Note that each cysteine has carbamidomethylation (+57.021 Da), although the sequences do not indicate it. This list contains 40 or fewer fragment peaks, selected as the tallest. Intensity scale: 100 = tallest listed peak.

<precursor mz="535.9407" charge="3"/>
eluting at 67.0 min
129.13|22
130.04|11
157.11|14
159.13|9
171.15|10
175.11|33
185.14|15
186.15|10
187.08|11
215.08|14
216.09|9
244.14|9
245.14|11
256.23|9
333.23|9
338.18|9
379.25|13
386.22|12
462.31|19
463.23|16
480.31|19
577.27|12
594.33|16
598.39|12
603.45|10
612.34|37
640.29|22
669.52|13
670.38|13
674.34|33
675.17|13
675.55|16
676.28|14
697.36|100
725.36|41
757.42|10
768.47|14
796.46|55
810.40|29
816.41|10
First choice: VRPDGSLALGCTGFR - 99%
Matched intensity: 54%; Bonds covered: 9 of 14; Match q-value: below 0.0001; Protein: Protein kinase domain-containing protein (AB1Y20_015849, A0AB34K454); Protein positions: 778-792; Species: Prymnesium parvum; Residues the ladder does not order: V1-R2, P3-S6, G13-F14
Interpreted peaks: 157.11: y(1)-H2O, 175.11: y(1), 256.23: b(2), 379.25: y(3), 462.31: y(4)-H2O, 480.31: y(4), 594.33: b(6)-H2O, 612.34: b(6), 640.29: y(5), 697.36: y(6), 725.36: b(7), 796.46: b(8), 810.40: y(7)

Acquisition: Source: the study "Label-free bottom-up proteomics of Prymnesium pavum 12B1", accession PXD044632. Species sampled: Prymnesium parvum. Experimental condition: strain: 12B1; material: lyophilized cell pellet; extract: tryptic peptides (urea/SDS lysate). Digest: trypsin. Fragmentation by HCD; spectra measured on Orbitrap Fusion. Fragments were measured at unit resolution, so match them within 0.5 m/z.